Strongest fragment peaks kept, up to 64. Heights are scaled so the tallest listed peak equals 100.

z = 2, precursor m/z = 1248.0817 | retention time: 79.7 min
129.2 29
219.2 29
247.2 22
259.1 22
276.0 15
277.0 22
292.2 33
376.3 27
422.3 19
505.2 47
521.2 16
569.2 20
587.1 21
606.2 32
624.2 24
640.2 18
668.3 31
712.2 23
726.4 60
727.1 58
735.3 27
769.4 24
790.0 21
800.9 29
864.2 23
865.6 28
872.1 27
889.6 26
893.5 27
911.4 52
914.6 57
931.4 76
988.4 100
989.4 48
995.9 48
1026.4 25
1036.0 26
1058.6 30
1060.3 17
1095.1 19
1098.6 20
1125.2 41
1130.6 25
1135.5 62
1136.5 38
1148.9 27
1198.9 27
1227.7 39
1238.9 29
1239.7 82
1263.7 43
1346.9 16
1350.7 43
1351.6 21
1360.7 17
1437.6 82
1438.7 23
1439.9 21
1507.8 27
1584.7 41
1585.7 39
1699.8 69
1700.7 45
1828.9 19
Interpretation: unidentified

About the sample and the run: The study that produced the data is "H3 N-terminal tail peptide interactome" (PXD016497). Taxon: Xenopus laevis. Sample details: material: egg extract; extract: biotinylated H3.3 N-terminal tail peptide pull-down, streptavidin beads. Protease used: trypsin. Setup: Orbitrap Fusion, HCD. Fragment masses are of low resolution, good to about 0.5 m/z.